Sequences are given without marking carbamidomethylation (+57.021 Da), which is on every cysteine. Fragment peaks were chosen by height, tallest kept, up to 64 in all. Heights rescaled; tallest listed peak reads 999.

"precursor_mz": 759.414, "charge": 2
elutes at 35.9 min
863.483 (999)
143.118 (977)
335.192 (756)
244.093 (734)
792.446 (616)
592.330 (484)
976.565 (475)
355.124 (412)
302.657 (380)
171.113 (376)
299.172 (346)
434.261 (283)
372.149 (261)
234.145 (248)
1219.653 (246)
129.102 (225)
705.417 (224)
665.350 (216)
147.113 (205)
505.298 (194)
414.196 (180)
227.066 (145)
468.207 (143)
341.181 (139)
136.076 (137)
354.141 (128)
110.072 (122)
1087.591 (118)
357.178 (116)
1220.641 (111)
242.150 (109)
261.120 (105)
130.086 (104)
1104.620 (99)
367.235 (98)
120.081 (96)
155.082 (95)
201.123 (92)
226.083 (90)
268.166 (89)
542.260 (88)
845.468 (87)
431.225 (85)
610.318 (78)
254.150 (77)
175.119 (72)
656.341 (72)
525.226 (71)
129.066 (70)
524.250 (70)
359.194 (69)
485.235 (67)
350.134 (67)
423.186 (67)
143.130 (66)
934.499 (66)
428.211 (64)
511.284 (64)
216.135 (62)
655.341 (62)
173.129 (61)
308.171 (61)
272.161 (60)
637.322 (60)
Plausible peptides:
* GIQDQLASLSAVTSK 0.99
Mods: none
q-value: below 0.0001
Protein match: Sj ts4 protein (EmuJ_000393000, A0A068XWY5)
Precursor neutral mass: 1516.813 Da
Ion assignments: 129.102 = y1-H2O, 130.086 = y1-NH3, 143.118 = a2, 147.113 = y1, 171.113 = b2, 173.129 = SL-CO internal, 201.123 = SL internal, 216.135 = y2-H2O, 234.145 = y2, 242.150 = IQ internal, 244.093 = QD internal, 254.150 = LAS-H2O internal, 272.161 = LAS internal, 299.172 = b3, 335.192 = y3, 357.178 = IQD internal, 359.194 = ASLS internal, 372.149 = QDQ internal, 414.196 = b4, 428.211 = DQLA internal, 434.261 = y4, 485.235 = IQDQ internal, 505.298 = y5, 524.250 = b5-H2O, 525.226 = b5-NH3, 542.260 = b5, 592.330 = y6, 655.341 = b6, 665.350 = y13-H2O^2+, 705.417 = y7, 792.446 = y8, 845.468 = y9-H2O, 863.483 = y9, 976.565 = y10, 1087.591 = y11-NH3, 1104.620 = y11, 1219.653 = y12

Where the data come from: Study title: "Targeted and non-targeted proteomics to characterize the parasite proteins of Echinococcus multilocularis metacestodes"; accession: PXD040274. Source organism: Echinococcus multilocularis. Experimental condition: material: metacestode vesicle tissue; method: nanoLC C18, Q Exactive, data-dependent label-free. Protein cleavage by trypsin. Fragmentation by HCD.